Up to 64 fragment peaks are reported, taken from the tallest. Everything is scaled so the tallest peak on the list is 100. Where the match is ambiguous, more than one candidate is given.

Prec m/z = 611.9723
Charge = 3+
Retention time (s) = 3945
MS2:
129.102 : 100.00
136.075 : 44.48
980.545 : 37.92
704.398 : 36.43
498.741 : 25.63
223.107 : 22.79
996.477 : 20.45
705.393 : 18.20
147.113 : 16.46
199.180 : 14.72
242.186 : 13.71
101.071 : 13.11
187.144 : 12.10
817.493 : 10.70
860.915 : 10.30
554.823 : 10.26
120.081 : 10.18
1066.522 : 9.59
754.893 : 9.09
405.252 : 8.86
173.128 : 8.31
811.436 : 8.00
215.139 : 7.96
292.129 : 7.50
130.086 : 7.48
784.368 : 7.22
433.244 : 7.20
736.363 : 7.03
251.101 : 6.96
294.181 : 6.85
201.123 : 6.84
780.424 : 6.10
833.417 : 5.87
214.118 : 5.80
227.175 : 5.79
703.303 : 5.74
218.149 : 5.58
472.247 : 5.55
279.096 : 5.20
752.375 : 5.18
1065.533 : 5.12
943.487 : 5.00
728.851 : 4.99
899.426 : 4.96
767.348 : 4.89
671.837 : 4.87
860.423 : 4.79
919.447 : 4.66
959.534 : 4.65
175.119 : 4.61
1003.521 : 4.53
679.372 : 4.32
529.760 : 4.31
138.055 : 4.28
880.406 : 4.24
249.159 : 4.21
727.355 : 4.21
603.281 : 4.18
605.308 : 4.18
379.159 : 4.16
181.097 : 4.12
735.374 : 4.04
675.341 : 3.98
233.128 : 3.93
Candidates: {"ISYQYIFSDKN[+0.9840]NNVK": "very low, 35%", "ISYQYIFSDKNN[+0.9840]NVK": "very low, 30%", "ISYQYIFSDKNNN[+0.9840]VK": "very low, 20%"}
The doubt is over which residue is modified.
Neutral mass: 1832.895 Da
Ions assigned (first sequence):
| m/z | ion |
|---|---|
| 101.071 | immonium Q |
| 120.081 | immonium F |
| 129.102 | y1-H2O |
| 130.086 | y1-NH3 |
| 136.075 | immonium Y |
| 147.113 | y1 |
| 173.128 | a2 |
| 201.123 | b2 |
| 671.837 | y11 2+ |
| 727.355 | y12-NH3 2+ |
| 728.851 | b12-H2O 2+ |
| 860.915 | y14 2+ |
| 919.447 | y8 |
| 1066.522 | y9 |

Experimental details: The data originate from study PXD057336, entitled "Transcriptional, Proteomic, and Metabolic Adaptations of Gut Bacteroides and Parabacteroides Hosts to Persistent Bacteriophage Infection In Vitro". Peptides were produced with trypsin as the protease. Instrument: Orbitrap Exploris 480; fragmentation: HCD.